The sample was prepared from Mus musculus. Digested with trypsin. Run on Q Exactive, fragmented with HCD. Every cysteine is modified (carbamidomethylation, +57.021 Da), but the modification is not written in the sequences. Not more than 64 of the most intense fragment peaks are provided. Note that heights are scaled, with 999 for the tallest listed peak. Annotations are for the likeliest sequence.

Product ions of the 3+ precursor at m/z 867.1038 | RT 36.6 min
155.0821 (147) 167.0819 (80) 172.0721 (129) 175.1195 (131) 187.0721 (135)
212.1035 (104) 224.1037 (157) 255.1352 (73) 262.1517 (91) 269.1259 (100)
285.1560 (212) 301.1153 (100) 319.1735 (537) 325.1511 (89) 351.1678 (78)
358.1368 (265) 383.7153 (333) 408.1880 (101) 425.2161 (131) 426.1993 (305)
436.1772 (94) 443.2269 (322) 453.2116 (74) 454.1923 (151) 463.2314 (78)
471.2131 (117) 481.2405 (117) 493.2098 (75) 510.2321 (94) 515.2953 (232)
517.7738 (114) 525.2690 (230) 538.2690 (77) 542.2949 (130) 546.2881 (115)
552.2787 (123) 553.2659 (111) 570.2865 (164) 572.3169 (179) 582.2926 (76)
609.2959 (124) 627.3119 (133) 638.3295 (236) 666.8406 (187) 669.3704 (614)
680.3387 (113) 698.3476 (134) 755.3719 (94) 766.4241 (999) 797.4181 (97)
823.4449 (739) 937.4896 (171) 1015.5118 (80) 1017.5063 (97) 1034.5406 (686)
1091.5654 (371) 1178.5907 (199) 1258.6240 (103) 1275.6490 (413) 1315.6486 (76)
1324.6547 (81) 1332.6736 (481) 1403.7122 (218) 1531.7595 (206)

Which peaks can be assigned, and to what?
175.1195 [y1 +R], 262.1517 [y2 +S], 319.1735 [y3 +G], 515.2953 [y5 +PV], 572.3169 [y6 +G], 669.3704 [y7 +P], 766.4241 [y8 +P], 383.7153 [y8(2+)], 823.4449 [y9 +G], 937.4896 [y10 +N], 1034.5406 [y11 +P], 517.7738 [y11(2+)], 1091.5654 [y12 +G], 546.2881 [y12(2+)], 1178.5907 [y13 +S], 1275.6490 [y14 +P], 638.3295 [y14(2+)], 1332.6736 [y15 +G], 666.8406 [y15(2+)], 1403.7122 [y16 +A], 1531.7595 [y18 +GA], 1015.5118 [y24(2+)], 187.0721 [b2 +GE], 301.1153 [b3 +N], 358.1368 [b4 +G], 570.2865 [b6 +IV], 627.3119 [b7 +G], 1324.6547 [b16], 1017.5063 [y11-NH3], 1258.6240 [y14-NH3], 1315.6486 [y15-NH3], 453.2116 [b5-H2O], 454.1923 [b5-NH3], 552.2787 [b6-H2O], 553.2659 [b6-NH3], 609.2959 [b7-H2O], 542.2949 [a6], 155.0821 [int(GP)], 172.0721 [int(NG)], 212.1035 [int(PN)], 269.1259 [int(GPN)], 285.1560 [int(NGI)], 463.2314 [int(PNGPP)], 510.2321 [int(PSGPNG)]

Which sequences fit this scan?
GENGIVGPTGSVGAAGPSGPNGPPGPVGSR 0.99

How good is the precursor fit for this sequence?
We calculate m/z 867.1002, so the error is +4.2 ppm.

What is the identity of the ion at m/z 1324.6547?
m/z 1324.6547 is b16: the first 16 residues (GENGIVGPTGSVGAAG), charge 1+.